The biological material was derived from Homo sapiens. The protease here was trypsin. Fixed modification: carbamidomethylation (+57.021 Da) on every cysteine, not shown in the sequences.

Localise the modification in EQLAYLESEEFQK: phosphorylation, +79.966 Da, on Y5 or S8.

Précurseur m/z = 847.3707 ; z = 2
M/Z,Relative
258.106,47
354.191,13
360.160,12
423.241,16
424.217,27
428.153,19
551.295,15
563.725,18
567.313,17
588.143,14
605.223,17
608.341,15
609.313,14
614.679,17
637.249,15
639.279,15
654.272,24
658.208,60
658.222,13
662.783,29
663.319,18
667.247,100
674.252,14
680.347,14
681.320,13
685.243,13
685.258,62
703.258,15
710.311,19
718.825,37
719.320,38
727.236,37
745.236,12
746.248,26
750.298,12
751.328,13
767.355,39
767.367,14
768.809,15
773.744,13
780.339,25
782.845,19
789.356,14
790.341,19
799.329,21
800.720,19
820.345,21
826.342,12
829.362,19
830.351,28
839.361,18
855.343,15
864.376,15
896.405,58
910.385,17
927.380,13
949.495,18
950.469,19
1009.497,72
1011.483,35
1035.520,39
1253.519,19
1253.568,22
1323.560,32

Site = Y5; peptide = EQLAY(+79.97)LESEEFQK. The observation of b5 at 685.258, y7 at 896.405 and y8 at 1009.497 is consistent with Y5 and inconsistent with S8.

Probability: 0.99
Identified fragments: 258.106 b2 | 424.217 b4-H2O | 667.247 b5-H2O | 685.258 b5 | 710.311 y11-NH3 2+ | 718.825 y11 2+ | 719.320 y11 2+ isotope | 767.355 y6 | 780.339 b6-H2O | 782.845 y12 2+ | 896.405 y7 | 927.380 b7 | 1009.497 y8 | 1323.560 y10